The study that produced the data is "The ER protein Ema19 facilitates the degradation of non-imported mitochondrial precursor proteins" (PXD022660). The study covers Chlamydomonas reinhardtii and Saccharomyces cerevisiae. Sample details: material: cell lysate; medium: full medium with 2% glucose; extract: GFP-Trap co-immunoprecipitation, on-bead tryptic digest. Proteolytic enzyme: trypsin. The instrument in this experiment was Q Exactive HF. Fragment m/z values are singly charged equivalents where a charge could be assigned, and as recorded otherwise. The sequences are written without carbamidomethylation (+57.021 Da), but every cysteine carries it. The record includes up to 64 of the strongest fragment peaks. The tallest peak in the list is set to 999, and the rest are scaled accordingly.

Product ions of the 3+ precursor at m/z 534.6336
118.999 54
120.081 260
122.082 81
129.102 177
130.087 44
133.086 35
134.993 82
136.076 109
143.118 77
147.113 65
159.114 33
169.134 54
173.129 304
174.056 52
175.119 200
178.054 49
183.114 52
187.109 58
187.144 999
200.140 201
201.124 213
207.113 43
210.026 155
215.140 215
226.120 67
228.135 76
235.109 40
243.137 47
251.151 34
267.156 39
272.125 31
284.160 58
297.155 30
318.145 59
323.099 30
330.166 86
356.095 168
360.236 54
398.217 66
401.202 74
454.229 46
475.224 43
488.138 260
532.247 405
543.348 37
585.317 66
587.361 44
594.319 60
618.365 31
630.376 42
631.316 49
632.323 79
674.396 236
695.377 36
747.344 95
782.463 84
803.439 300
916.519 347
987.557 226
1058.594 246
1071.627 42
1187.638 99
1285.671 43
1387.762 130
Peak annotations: 173.129 [LS-CO internal], 175.119 [y1], 183.114 [LS-H2O internal], 187.144 [a2], 200.140 [NL-CO internal], 201.124 [LS internal], 215.140 [b2], 228.135 [NL internal], 272.125 [EAA internal], 284.160 [b3-H2O], 330.166 [SLE internal], 360.236 [y3], 401.202 [SLEA internal], 585.317 [y11-H2O++], 587.361 [y5], 594.319 [y11++], 674.396 [y6], 803.439 [y7], 916.519 [y8], 987.557 [y9], 1058.594 [y10], 1187.638 [y11], 1387.762 [y13]
First choice: TLSLEAALESNLGKR
Confidence: high
Alternatives: none close
Modified residues: none
Calculated mass: 1600.8784 Da
Precursor mass error: +0.3 ppm
Matched intensity: 57%
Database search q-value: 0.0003
Protein's organism: Saccharomyces cerevisiae
Neutral mass: 1600.879 Da
Stretches of unproven order: T1-L2, S3-L4, N11-L12, G13-K14